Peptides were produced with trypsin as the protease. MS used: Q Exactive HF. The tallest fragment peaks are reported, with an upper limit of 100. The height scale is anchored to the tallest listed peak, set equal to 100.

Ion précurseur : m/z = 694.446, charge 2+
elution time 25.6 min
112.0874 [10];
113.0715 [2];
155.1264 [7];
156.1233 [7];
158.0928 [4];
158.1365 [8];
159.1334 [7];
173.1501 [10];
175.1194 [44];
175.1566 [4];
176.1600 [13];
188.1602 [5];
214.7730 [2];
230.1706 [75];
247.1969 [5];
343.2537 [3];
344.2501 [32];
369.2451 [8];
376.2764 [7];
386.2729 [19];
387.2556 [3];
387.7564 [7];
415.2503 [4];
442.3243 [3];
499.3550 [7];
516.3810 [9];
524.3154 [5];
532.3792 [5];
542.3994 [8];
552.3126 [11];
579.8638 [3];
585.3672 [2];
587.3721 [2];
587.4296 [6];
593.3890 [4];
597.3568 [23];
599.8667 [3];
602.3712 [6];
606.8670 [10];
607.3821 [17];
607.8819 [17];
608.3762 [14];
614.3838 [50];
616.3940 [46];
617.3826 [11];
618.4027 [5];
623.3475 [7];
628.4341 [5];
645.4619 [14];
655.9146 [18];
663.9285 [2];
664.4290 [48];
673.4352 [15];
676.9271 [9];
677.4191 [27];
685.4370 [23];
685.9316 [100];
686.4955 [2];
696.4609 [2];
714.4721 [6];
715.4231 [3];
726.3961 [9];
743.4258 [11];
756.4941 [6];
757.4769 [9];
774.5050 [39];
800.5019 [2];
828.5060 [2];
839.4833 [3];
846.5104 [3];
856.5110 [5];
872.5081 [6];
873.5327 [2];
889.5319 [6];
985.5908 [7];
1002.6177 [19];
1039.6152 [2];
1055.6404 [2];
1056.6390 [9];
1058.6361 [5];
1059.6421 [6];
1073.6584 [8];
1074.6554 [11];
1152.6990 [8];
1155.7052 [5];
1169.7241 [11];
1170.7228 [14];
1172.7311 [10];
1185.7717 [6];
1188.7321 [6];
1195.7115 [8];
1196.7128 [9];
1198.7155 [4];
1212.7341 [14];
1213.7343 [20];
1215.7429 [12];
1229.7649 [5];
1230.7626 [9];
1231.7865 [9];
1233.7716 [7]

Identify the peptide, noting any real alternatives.
1) (tmt)-RLDELK(tmt)R (0.99)

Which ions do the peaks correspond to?
175.1194: y1, 532.3792: y2, 645.4619: y3, 774.5050: y4, 387.7564: y4(2+), 889.5319: y5, 1002.6177: y6, 386.2729: b1, 499.3550: b2, 614.3838: b3, 743.4258: b4, 856.5110: b5, 158.0928: y1-NH3, 628.4341: y3-NH3, 756.4941: y4-H2O, 757.4769: y4-NH3, 872.5081: y5-NH3, 985.5908: y6-NH3, 597.3568: b3-NH3, 726.3961: b4-NH3, 839.4833: b5-NH3, 685.4370: parent-H2O(2+), 685.9316: parent-NH3(2+), 715.4231: internal DELK(tmt), 112.0874: immonium R-NH3, 230.1706: intact tag

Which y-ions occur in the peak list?
y1, y2, y3, y4, y5 and y6.